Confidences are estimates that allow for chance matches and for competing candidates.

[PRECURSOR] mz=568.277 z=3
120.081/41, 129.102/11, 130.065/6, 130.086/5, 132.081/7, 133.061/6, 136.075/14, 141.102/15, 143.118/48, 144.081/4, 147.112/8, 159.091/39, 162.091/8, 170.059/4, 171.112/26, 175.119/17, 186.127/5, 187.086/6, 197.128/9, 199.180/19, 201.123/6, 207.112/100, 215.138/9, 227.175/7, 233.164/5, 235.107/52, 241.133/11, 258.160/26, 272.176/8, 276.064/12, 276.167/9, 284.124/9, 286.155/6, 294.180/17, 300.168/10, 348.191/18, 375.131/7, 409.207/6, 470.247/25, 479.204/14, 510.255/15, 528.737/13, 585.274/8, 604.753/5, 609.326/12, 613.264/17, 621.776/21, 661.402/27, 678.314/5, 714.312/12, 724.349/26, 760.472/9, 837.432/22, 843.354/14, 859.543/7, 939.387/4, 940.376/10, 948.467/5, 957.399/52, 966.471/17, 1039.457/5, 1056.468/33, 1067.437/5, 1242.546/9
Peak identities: y1 175.119; y2 276.167; y3 470.247; y4 585.274; y5 714.312; y6 843.354; y7 957.399; y7^2+ 479.204; y8 1056.468; y8^2+ 528.737; y9 1242.546; y9^2+ 621.776; y10^2+ 678.314; b2 235.107; b3 348.191; y7-H2O 939.387; y7-NH3 940.376; y9-NH3^2+ 613.264; a2 207.112; internal LI-CO 199.180; internal LI 227.175; internal WV-CO 258.160; internal IW-CO 272.176; internal WV 286.155; internal IW 300.168; immonium F 120.081; immonium W 159.091
Match: SFLIWVNEEDH[+57.0215]TR
Match probability: 90%
PTMs: carbamidomethylation on H11
Source protein: Creatine kinase U-type, mitochondrial (Ckmt1, P30275)
Order not shown by the fragments: S1-F2

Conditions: Sample source (organism): Mus musculus. Peptides were produced with trypsin as the protease. Mass spectrometer: Q Exactive Plus. Fragmentation method: HCD.